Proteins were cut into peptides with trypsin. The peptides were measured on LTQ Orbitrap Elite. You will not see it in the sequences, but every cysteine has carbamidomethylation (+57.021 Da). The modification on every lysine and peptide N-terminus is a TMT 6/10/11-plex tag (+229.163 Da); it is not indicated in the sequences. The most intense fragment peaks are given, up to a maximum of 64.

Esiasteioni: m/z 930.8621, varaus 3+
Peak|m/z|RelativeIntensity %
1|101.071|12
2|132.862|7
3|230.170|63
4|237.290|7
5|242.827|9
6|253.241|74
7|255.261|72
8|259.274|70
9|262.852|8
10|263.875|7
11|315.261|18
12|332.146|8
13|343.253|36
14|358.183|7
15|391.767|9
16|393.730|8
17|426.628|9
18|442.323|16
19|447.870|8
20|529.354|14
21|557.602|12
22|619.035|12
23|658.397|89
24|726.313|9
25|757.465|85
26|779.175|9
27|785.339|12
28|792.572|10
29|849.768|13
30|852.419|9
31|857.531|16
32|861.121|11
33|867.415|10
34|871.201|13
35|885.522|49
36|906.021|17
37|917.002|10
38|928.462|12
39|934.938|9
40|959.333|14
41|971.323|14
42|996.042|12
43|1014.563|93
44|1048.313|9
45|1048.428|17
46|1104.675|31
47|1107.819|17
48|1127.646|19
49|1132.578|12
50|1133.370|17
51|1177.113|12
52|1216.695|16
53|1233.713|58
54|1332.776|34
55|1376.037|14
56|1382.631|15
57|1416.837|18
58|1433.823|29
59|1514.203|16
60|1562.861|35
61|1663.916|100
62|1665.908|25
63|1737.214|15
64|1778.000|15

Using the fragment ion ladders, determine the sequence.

The uncharged mass of the precursor at m/z 930.8621 (3+) is 2789.564 Da.

y ladder, starting at 19.018 for water plus a proton, read from the C-terminus:
y? 1104.675: +1085.657 = a gap, not read here
y? 1233.713: +129.038 = E
y? 1332.776: +99.063 = V
y? 1433.823: +101.047 = T
y? 1562.861: +129.038 = E
y? 1663.916: +101.055 = T
Remaining mass between the last y ion and MH+: 1126.66 = a gap, not read here

Here is the b series, read from the N-terminus and starting from a proton (1.007):
b1 343.253: +342.246 = L/I with the terminal +229.16
b2 442.323: +99.070 = V
b3 529.354: +87.031 = S
b4 658.397: +129.043 = E
b5 757.465: +99.068 = V
b6 885.522: +128.057 = Q
b7 1014.563: +129.041 = E
b8 1127.646: +113.083 = L/I

Together the steps give LVSEVQELTETVE<gap 1085.657>, with each open stretch written as its mass. L = Leu or Ile.

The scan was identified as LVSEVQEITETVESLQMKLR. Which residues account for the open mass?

SLQMK[TMT6plex]LR weighs 1085.658, for the gap of 1085.657.
Its calculated mass is 2789.561 Da, and the precursor gives 2789.564.

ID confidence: firm, 99%
Peaks accounted for:
1104.675 → y(7)
1233.713 → y(8)
1332.776 → y(9)
1433.823 → y(10)
1562.861 → y(11)
1663.916 → y(12)
343.253 → b(1)
442.323 → b(2)
529.354 → b(3)
658.397 → b(4)
757.465 → b(5)
885.522 → b(6)
1014.563 → b(7)
1127.646 → b(8)
1216.695 → y(8)-NH3
315.261 → a(1)
857.531 → a(6)
332.146 → TET internal
101.071 → imm(Q)
230.170 → whole tag